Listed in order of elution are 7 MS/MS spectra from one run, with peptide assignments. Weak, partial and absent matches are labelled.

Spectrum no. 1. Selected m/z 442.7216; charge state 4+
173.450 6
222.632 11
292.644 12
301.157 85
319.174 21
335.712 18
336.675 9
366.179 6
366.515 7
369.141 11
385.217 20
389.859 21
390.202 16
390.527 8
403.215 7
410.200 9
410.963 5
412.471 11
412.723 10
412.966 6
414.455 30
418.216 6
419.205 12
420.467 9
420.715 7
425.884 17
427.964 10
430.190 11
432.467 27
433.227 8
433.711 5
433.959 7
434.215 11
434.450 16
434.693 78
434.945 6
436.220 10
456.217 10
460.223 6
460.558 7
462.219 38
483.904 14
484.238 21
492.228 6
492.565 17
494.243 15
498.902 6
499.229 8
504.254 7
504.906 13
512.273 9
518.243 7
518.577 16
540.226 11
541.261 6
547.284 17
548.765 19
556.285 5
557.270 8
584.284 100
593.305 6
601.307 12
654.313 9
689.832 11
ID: KN[+0.9840]NIHC[+57.0215]NTIAPNAGSR
Reliability: 25%
Alternatives: KNN[+0.9840]IHC[+57.0215]NTIAPNAGSR (confidence 20%); KNNIHC[+57.0215]N[+0.9840]TIAPNAGSR (confidence 15%)
Same sequence; the site is what is uncertain.
Neutral mass: 1766.857 Da
Assigned peaks, assuming the first: 292.644 [y(6)-NH3^2], 301.157 [y(6)^2], 319.174 [y(3)], 336.675 [y(7)^2], 366.179 [b(9)^3], 366.515 [b(9)^3 M+1], 389.859 [b(10)^3], 460.223 [b(12)^3], 460.558 [b(12)^3 M+1], 483.904 [b(13)^3], 484.238 [b(13)^3 M+1], 492.228 [b(8)^2], 504.254 [y(5)], 548.765 [b(9)^2], 584.284 [b(10)^2], 601.307 [y(6)], 689.832 [b(12)^2]

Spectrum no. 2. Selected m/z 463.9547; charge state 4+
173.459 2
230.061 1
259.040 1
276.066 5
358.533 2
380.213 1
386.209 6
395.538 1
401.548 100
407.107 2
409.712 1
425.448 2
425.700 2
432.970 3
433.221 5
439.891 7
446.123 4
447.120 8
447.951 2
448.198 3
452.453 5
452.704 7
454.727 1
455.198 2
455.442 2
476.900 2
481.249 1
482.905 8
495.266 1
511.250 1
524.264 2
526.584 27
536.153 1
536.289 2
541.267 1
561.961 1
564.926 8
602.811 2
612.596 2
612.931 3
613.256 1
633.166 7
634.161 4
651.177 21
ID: C[+57.0215]DMEDERVVS[+27.9949]SERGR
Reliability: 40%
Alternatives: C[+57.0215]DMEDERVVSS[+27.9949]ERGR (confidence 40%)
Same sequence; the site is what is uncertain.
Neutral mass: 1851.790 Da
Assigned peaks, assuming the first: 276.066 [b(2)], 358.533 [y(9)^3], 401.548 [y(10)^3], 407.107 [b(3)], 409.712 [y(7)^2], 439.891 [y(11)^3], 482.905 [y(12)^3], 526.584 [y(13)^3], 536.153 [b(4)], 564.926 [y(14)^3], 633.166 [b(5)-H2O], 651.177 [b(5)]

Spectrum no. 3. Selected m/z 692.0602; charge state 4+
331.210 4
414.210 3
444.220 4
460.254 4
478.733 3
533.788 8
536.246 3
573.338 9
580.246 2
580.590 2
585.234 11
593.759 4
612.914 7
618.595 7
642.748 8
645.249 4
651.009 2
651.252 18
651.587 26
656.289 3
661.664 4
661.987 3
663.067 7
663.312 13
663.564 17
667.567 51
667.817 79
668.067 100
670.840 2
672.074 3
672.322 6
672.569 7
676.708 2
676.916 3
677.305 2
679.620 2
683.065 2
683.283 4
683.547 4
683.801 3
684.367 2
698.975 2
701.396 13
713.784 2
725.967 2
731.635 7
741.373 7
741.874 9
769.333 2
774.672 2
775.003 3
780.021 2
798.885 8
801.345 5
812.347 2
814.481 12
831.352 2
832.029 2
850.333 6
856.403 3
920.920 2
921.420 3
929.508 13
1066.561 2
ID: RTGES[+79.9663]ARSEDDAASGEHDIQIEGVR
Reliability: 50%
Alternatives: RTGESARS[+79.9663]EDDAASGEHDIQIEGVR (confidence 40%)
Same sequence; the site is what is uncertain.
Neutral mass: 2764.212 Da
Assigned peaks, assuming the first: 331.210 [y(3)], 414.210 [b(8)-H3PO4^2], 444.220 [b(4)], 460.254 [y(4)], 478.733 [b(9)-H3PO4^2], 533.788 [y(9)^2], 536.246 [b(10)-H3PO4^2], 573.338 [y(5)], 585.234 [b(10)^2], 593.759 [b(11)-H3PO4^2], 612.914 [b(17)^3], 642.748 [b(11)^2], 651.252 [b(18)^3], 651.587 [b(18)^3 M+1], 667.567 [p-H3PO4^4], 667.817 [p-H3PO4^4 M+1], 668.067 [p-H3PO4^4 M+2], 684.367 [y(6)-NH3], 701.396 [y(6)], 713.784 [b(13)^2], 731.635 [b(20)^3], 741.373 [y(14)^2], 741.874 [y(14)^2 M+1], 769.333 [b(21)^3], 774.672 [y(21)^3], 775.003 [y(21)^3 M+1], 798.885 [y(15)^2], 801.345 [b(16)-H3PO4^2], 812.347 [b(22)^3], 814.481 [y(7)], 831.352 [b(23)^3], 850.333 [b(16)^2], 856.403 [y(16)^2], 920.920 [y(17)^2], 921.420 [y(17)^2 M+1], 929.508 [y(8)], 1066.561 [y(9)]

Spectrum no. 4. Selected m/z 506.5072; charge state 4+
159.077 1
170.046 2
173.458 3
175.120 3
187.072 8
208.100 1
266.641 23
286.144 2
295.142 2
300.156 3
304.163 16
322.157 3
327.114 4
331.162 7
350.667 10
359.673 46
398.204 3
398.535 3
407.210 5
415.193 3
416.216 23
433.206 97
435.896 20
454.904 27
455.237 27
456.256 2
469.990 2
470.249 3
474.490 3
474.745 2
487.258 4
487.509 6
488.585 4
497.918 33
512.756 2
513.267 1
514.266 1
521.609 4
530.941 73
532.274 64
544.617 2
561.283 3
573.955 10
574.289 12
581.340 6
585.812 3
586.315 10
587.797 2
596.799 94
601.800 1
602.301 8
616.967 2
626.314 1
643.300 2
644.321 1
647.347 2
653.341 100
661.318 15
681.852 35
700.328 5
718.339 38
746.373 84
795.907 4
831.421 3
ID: GAPGHALHPGEPALGEVEER
Reliability: 90%
Alternatives: nothing close
Share of listed intensity explained: 93%; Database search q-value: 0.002; Neutral mass: 2022.000 Da; Order taken from the database: G1-A2, P3-E11
Assigned peaks: 159.077 [internal GE-CO], 175.120 [y(1)], 187.072 [internal GE], 208.100 [y(3)-H2O^2], 266.641 [y(4)^2], 300.156 [internal LGE], 304.163 [y(2)], 322.157 [y(5)-H2O^2], 331.162 [y(5)^2], 350.667 [y(6)-H2O^2], 359.673 [y(6)^2], 398.204 [b(13)^3], 398.535 [b(13)^3 M+1], 407.210 [y(7)-H2O^2], 415.193 [y(3)-H2O], 416.216 [y(7)^2], 433.206 [y(3)], 435.896 [b(14)^3], 454.904 [b(15)^3], 455.237 [b(15)^3 M+1], 474.490 [y(18)^4], 474.745 [y(18)^4 M+1], 497.918 [b(16)^3], 512.756 [b(11)^2], 514.266 [y(4)-H2O], 530.941 [b(17)^3], 532.274 [y(4)], 561.283 [b(12)^2], 573.955 [b(18)^3], 574.289 [b(18)^3 M+1], 586.315 [b(7)-H2O], 587.797 [b(13)-H2O^2], 596.799 [b(13)^2], 616.967 [b(19)^3], 653.341 [b(14)^2], 661.318 [y(5)], 681.852 [b(15)^2], 700.328 [y(6)-H2O], 718.339 [y(6)], 746.373 [b(16)^2], 795.907 [b(17)^2], 831.421 [y(7)]

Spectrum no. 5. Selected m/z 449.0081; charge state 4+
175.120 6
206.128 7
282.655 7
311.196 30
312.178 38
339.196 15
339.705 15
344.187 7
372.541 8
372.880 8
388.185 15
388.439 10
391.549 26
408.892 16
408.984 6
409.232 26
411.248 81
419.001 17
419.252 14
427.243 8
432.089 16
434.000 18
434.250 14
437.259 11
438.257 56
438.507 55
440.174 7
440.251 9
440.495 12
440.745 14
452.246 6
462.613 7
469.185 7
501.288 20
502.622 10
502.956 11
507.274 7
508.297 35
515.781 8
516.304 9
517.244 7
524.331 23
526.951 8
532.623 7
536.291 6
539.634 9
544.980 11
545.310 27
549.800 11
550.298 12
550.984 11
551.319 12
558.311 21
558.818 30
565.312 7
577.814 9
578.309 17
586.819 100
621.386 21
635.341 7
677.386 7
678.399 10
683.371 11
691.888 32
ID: [+43.0058]-VQHRLPVQNGPIVHR
Reliability: 80%
Alternatives: nothing close
Neutral mass: 1792.003 Da
Assigned peaks: 175.120 [y(1)], 206.128 [y(3)^2], 282.655 [b(4)^2], 311.196 [y(5)^2], 312.178 [y(2)], 339.196 [b(5)^2], 339.705 [y(6)^2], 372.541 [b(9)^3], 372.880 [y(10)^3], 391.549 [b(10)^3], 411.248 [y(3)], 437.259 [b(7)^2], 452.246 [y(8)-NH3^2], 462.613 [y(12)^3], 501.288 [b(8)^2], 508.297 [y(13)^3], 524.331 [y(4)], 549.800 [b(9)-NH3^2], 550.298 [b(9)-NH3^2 M+1], 550.984 [y(14)^3], 551.319 [y(14)^3 M+1], 558.311 [b(9)^2], 558.818 [y(10)^2], 577.814 [b(10)-H2O^2], 578.309 [b(10)-NH3^2], 586.819 [b(10)^2], 621.386 [y(5)], 635.341 [b(11)^2], 677.386 [b(5)], 678.399 [y(6)], 683.371 [b(12)-NH3^2], 691.888 [b(12)^2]

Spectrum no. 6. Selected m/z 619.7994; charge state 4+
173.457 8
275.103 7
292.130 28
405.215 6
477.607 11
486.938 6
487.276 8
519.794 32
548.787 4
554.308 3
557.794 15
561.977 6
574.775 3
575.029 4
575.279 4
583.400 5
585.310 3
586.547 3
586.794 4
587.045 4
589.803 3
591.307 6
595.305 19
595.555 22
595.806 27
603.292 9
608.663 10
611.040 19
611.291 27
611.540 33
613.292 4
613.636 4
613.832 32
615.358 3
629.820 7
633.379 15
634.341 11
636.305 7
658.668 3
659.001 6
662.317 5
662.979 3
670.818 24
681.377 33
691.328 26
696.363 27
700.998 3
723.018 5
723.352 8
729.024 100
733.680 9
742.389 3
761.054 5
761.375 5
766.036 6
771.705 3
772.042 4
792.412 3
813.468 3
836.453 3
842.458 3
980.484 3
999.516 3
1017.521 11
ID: YQLSIHEREDS[+79.9663]PQSHVLVMK
Reliability: 90%
Alternatives: nothing close
Share of listed intensity explained: 46%; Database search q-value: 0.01; Neutral mass: 2475.168 Da; Order taken from the database: I5-H6, E7-D10, P12-Q13, S14-V18, M19-K20
Assigned peaks: 275.103 [b(2)-NH3], 292.130 [b(2)], 405.215 [b(3)], 519.794 [y(9)^2], 554.308 [y(10)-H3PO4^2], 595.305 [p-H3PO4^4], 595.555 [p-H3PO4^4 M+1], 595.806 [p-H3PO4^4 M+2], 603.292 [y(10)^2], 636.305 [b(10)^2], 662.317 [y(16)^3], 670.818 [b(11)-H3PO4^2], 691.328 [y(17)^3], 729.024 [y(18)^3], 733.680 [b(18)^3], 742.389 [b(6)], 771.705 [y(19)^3], 772.042 [y(19)^3 M+1], 813.468 [y(7)]

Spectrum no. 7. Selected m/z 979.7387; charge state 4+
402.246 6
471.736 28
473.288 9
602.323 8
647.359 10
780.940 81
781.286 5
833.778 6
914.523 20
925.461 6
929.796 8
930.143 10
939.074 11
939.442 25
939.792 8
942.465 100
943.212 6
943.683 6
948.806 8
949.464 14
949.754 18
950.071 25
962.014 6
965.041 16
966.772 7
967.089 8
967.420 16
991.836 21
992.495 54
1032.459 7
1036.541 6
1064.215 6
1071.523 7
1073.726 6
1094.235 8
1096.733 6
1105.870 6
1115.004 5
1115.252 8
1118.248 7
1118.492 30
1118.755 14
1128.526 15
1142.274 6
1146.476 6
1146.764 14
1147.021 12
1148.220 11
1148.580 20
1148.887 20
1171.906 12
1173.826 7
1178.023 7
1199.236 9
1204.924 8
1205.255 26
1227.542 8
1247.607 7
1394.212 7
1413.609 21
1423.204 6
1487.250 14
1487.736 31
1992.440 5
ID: RPRGPSPLVTMTPAVPAVTPVDEESSDGEPDQEAVQR isolated at M+1
Reliability: 90%
Alternatives: nothing close
Share of listed intensity explained: 46%; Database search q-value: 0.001; Neutral mass: 3914.926 Da (M+1 peak); Order taken from the database: R1-T12, P13-V15, P16-V18, P20-D27, P30-Q32
Assigned peaks: 402.246 [y(3)], 471.736 [y(8)^2], 473.288 [y(4)], 602.323 [y(5)], 647.359 [b(12)^2], 780.940 [b(15)^2], 914.523 [b(18)^2], 929.796 [b(27)^3], 942.465 [y(8)], 948.806 [b(28)^3], 965.041 [b(19)^2], 991.836 [b(29)^3], 1071.523 [y(9)], 1128.526 [y(10)], 1148.220 [b(33)^3], 1171.906 [b(34)^3], 1178.023 [y(22)^2], 1204.924 [b(35)^3], 1205.255 [b(35)^3 M+1], 1247.607 [b(36)^3], 1394.212 [b(27)^2], 1487.250 [b(29)^2]

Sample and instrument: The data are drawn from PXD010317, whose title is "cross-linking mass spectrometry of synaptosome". The sample was prepared from Mus musculus. The sample: run type: fraction series; strain: C57BL/6; material: cerebellum; extract: synaptosome fraction; treatment: DSSO cross-linking; fraction: SCX fraction 19. Cleavage enzyme: trypsin. Data were collected with CID fragmentation on LTQ Orbitrap Elite.